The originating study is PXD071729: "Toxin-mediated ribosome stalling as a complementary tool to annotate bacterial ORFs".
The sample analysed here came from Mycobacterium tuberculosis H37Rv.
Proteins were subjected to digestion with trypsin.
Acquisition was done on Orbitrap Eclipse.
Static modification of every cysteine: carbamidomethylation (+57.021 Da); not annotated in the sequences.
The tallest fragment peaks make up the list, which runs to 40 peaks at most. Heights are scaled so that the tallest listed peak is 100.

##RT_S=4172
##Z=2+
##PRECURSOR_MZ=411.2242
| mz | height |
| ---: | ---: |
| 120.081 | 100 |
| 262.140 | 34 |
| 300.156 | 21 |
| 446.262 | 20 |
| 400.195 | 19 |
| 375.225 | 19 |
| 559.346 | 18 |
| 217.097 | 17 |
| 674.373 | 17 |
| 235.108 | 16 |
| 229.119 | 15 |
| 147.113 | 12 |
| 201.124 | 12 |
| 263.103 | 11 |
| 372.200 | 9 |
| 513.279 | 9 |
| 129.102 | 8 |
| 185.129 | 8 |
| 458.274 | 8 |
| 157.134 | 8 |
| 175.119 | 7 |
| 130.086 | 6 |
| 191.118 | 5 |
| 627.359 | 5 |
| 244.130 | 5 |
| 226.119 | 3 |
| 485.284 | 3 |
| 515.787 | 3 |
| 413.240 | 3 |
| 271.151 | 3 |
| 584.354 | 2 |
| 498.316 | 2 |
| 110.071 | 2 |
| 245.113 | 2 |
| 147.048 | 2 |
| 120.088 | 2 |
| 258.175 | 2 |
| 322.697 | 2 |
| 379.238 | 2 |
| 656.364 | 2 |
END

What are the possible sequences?
FDLALDK
Match probability: 99%

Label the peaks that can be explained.
120.08 = imm. F | 129.10 = y1-H2O | 130.09 = y1-NH3 | 147.11 = y1 | 157.13 = internal-LA-CO | 185.13 = internal-LA | 201.12 = internal-DL-CO | 229.12 = internal-DL | 235.11 = a2 | 244.13 = y2-H2O | 245.11 = y2-NH3 | 262.14 = y2 | 263.10 = b2 | 300.16 = internal-DLA | 375.23 = y3 | 413.24 = internal-DLAL | 446.26 = y4 | 559.35 = y5 | 656.36 = y6-H2O | 674.37 = y6

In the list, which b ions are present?
b2.

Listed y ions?
y1, y2, y3, y4, y5 and y6.

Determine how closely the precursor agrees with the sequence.
Error in ppm: +0.9 (calculated m/z 411.2238).

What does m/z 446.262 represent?
m/z 446.262 corresponds to y4, i.e. the last 4 residues (ALDK), charge 1+.